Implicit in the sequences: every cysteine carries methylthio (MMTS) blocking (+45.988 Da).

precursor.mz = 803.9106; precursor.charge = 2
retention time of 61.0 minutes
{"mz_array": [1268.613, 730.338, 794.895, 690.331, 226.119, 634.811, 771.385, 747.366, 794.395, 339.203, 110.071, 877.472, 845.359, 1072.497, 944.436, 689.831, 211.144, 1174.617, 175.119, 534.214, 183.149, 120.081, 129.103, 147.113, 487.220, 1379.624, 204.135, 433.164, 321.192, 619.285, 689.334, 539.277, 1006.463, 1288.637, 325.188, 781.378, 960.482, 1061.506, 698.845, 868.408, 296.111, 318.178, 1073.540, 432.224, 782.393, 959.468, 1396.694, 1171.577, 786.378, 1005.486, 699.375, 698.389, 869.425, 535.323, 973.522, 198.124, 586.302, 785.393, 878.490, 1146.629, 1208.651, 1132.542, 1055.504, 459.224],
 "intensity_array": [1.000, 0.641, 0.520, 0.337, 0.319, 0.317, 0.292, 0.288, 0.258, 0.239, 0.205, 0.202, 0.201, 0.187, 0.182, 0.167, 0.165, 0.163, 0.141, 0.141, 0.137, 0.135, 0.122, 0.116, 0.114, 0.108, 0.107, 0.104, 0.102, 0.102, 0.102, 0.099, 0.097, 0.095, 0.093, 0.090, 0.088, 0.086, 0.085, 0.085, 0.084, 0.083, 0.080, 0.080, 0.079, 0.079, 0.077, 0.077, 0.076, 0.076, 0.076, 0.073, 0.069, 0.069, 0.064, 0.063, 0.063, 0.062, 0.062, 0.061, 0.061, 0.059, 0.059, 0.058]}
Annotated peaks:
mz,ion
147.11,y1
296.11,y2
433.16,y3
534.21,y4
730.34,y6
845.36,y7
944.44,y8
1072.50,y9
1171.58,y10
1268.61,y11
634.81,y11++
1396.69,y12
698.85,y12++
747.37,y13++
211.14,b2
339.20,b3
535.32,b5
877.47,b8
129.10,y1-H2O
1379.62,y12-NH3
689.83,y12-H2O++
690.33,y12-NH3++
321.19,b3-H2O
183.15,a2
794.90,precursor-H2O++
198.12,int. PQ-CO
226.12,int. PQ
325.19,int. QPV
110.07,H immonium
Proposed peptides:
1. LPQPVQVDPVTHCK 99%
Mods: only the fixed ones
Monoisotopic mass: 1605.8007 Da
Matched intensity: 65%
Bond coverage: 12 of 13
From protein: Integrin beta-1 (Itgb1, P49134)
Precursor neutral mass: 1605.807 Da
Order taken from the database: P9-V10

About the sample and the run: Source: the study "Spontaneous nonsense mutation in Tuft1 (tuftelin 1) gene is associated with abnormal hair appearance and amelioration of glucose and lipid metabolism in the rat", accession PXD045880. This one is from Rattus norvegicus. Digestion of the proteins employed trypsin. The peptide ions were fragmented by HCD; the mass spectrometer was Orbitrap Exploris 480.